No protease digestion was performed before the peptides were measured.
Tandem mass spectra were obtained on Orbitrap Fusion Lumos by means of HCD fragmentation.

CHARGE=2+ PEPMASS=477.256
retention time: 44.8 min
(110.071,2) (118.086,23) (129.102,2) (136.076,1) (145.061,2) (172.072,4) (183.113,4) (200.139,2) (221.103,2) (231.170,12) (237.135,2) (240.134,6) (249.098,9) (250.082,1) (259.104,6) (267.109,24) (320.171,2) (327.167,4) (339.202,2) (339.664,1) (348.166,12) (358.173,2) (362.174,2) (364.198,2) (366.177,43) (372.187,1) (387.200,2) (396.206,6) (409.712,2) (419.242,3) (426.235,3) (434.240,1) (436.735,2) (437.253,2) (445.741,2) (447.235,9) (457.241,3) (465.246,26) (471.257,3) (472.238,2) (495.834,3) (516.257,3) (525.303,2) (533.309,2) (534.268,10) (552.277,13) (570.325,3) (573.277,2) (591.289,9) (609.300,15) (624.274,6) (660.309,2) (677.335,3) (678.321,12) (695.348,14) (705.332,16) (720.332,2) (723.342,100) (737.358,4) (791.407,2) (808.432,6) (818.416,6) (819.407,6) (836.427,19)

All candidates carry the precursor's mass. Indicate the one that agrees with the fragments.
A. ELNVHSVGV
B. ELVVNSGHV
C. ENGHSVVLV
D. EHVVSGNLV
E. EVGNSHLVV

Answer: D, EHVVSGNLV. b and y ions that find a matching peak: 2 for A, 2 for B, 6 for C, 10 for D and 4 for E.

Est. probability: 0.99
Identified fragments:
ion	m/z
immonium H	110.07
y1	118.09
int SG	145.06
int GN	172.07
y2	231.17
int HV	237.14
b2-H2O	249.10
int SGN	259.10
b2	267.11
b3-H2O	348.17
int VSGN	358.17
b7^2+	362.17
b3	366.18
int SGNL	372.19
b8-H2O^2+	409.71
a4	437.25
b4-H2O	447.24
b4	465.25
y5-H2O	471.26
y5-NH3	472.24
b5-H2O	534.27
b5	552.28
y6-H2O	570.33
b6-H2O	591.29
b6	609.30
a7	695.35
b7-H2O	705.33
b7	723.34
a8	808.43
b8-H2O	818.42
b8-NH3	819.41
b8	836.43